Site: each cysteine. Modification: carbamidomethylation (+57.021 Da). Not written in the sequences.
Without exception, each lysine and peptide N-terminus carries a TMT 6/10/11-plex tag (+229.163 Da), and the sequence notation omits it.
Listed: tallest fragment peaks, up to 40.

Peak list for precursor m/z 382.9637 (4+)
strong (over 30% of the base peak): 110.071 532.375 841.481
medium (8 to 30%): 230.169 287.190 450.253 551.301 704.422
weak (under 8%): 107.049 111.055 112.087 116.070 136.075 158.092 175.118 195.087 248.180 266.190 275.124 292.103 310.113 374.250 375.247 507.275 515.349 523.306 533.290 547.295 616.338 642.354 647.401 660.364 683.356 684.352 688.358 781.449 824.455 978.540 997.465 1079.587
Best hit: GYTHHGDKR [very strong, 99%]
Molecular formula: C61[13C]8H107N19[15N]2O18 | Mass error: -3.6 ppm | Explained intensity: 89% | Cleavages seen: 8 of 8 | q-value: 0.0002 | Organism: Nematostella vectensis | Precursor neutral mass: 1527.826 Da | Order not fixed by the main ion series: none
What each peak is: 110.071 immonium H, 532.375 y2, 841.481 y5, 551.301 b3, 450.253 b2, 230.169 intact tag, 704.422 y4, 287.190 b1, 660.364 a4, 175.118 y1, 523.306 a3, 533.290 b3-H2O, 688.358 b4, 310.113 internal HGD, 978.540 y6, 136.075 immonium Y, 195.087 internal HG, 997.465 b7, 824.455 y5-NH3, 112.087 immonium R-NH3, 158.092 y1-NH3, 647.401 y3, 515.349 y2-NH3, 275.124 internal HH, 1079.587 y7

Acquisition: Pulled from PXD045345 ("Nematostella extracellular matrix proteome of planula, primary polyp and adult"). The sample was obtained from Nematostella vectensis. Conditions of this sample: material: decellularized mesoglea (extracellular matrix). The peptides come from proteins digested with trypsin. The experiment used Q Exactive as its mass spectrometer.